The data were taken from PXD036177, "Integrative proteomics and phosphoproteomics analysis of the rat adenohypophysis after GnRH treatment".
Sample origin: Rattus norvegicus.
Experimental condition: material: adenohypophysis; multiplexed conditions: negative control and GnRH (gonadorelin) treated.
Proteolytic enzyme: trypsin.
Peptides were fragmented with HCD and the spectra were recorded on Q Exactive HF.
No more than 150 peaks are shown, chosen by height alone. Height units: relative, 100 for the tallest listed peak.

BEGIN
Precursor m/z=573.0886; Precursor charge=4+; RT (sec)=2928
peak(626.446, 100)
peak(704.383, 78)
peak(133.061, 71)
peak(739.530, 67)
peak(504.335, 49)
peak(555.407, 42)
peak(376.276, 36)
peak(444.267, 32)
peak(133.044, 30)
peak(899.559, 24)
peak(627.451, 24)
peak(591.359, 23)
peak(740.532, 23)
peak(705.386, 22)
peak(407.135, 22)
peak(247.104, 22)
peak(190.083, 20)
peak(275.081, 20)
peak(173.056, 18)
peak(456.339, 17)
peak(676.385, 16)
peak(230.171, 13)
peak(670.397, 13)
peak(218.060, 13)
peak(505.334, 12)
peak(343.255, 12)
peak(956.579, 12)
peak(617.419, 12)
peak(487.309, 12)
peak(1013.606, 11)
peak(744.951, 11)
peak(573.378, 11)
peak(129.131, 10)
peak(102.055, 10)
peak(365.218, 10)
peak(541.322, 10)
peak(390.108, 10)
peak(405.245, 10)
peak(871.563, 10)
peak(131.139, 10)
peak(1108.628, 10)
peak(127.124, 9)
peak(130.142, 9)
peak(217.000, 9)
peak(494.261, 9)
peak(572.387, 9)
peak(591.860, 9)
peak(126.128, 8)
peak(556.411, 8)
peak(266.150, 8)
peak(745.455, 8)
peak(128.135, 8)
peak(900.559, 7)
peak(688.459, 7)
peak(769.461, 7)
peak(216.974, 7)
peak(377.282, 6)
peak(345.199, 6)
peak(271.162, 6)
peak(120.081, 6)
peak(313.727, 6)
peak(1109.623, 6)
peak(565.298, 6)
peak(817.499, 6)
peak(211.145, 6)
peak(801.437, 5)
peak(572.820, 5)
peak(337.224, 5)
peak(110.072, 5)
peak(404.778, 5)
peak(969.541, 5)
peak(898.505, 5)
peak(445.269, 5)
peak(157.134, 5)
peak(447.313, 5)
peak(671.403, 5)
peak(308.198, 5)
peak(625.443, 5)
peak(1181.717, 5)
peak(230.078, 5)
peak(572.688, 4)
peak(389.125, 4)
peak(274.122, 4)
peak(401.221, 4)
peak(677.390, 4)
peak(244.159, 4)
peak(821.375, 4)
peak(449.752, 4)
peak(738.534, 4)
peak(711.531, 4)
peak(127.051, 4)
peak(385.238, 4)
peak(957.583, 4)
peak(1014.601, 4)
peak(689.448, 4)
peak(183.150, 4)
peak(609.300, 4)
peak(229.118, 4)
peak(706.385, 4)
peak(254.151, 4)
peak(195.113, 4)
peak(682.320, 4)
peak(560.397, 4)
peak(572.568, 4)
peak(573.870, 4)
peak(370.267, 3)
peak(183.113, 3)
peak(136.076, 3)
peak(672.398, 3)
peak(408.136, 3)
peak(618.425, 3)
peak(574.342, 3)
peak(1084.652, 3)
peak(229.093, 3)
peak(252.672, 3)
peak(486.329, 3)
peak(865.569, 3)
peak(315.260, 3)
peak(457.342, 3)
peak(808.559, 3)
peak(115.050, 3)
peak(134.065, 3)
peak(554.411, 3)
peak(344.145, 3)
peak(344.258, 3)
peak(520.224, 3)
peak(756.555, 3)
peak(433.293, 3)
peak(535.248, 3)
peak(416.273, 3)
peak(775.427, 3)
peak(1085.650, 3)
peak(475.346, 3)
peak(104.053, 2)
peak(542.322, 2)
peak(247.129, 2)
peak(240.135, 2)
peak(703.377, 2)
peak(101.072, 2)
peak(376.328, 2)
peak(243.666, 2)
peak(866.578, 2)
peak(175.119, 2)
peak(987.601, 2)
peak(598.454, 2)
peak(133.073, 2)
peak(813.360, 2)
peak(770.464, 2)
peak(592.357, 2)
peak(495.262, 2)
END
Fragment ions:
101.072: imm. Q
102.055: imm. E
126.128: reporter
127.124: reporter
128.135: reporter
129.131: reporter
130.142: reporter
131.139: reporter
136.076: imm. Y
230.171: cleaved tag
244.159: y2-NH3++
252.672: y2++
266.150: int PPA
308.198: int PPL
345.199: b1+
365.218: int PPAV
376.276: y1+
377.282: y1+ isotope
416.273: a2+
444.267: b2+
445.269: b2+ isotope
486.329: y2-H2O+
487.309: y2-NH3+
494.261: int PPAVE
495.262: int PPAVE isotope
504.335: y2+
505.334: y2+ isotope
541.322: b3+
542.322: b3+ isotope
565.298: int PPAVEA
591.359: y9++
591.860: y9++ isotope
592.357: y9++ 2nd isotope
617.419: y3+
618.425: y3+ isotope
676.385: a4+
677.390: a4+ isotope
688.459: y4+
704.383: b4+
705.386: b4+ isotope
706.385: b4+ 2nd isotope
744.951: y12++
745.455: y12++ isotope
801.437: b5+
817.499: y5+
987.601: y7+
1084.652: y8+
1085.650: y8+ isotope
1108.628: b8+
1109.623: b8+ isotope
1181.717: y9+
Best hit: (tmt)-DVPYPPPLPPAVEAIQK(tmt)
Est. probability: 99%
Molecular formula: C103[13C]8H175N21[15N]2O28; Monoisotopic mass: 2288.3186 Da; Error: +2.9 ppm; Matched intensity: 38%; Bond coverage: 13 of 16; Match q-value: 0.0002